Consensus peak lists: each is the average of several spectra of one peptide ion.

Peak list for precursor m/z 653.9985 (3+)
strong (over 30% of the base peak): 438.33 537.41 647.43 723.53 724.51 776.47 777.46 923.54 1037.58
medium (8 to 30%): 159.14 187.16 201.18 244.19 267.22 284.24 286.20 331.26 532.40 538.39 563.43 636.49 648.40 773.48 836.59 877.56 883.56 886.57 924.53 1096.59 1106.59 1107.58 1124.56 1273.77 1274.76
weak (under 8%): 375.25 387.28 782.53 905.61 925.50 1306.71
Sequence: DRIFDEFNSLSVVYQK
How sure: 0.99
Molecular formula: C89H134N22O28
Monoisotopic mass: 1958.9738 Da
Bonds covered: 8 of 15
Assigned peaks:
244.19,a2
438.33,y3
532.40,b4
537.41,y4
538.39,y4 13C
636.49,y5
647.43,b5
648.40,b5 13C
723.53,y6
724.51,y6 13C
776.47,b6
777.46,b6 13C
836.59,y7
923.54,b7 or y8
1037.58,b8 or y9
1106.59,b9-H2O
1107.58,b9-H2O 13C
1124.56,b9
1306.71,b11-H2O

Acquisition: Sample organism: Zea mays. Ions fragmented via HCD. Fragment m/z values are accurate only to about 0.5.